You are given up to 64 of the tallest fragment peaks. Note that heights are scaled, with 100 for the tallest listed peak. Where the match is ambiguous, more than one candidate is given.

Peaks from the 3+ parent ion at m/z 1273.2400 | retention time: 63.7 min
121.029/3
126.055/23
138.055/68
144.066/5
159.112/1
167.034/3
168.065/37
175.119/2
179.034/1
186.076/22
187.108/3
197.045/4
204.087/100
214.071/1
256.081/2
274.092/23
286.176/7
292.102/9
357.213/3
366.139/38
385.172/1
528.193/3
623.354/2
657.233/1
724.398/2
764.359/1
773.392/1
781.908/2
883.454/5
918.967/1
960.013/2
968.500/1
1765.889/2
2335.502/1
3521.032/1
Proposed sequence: none found

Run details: Sampled organism(s): Homo sapiens. Sample conditions: material: cerebrospinal fluid. Proteins were digested with trypsin. Measured on Q Exactive HF.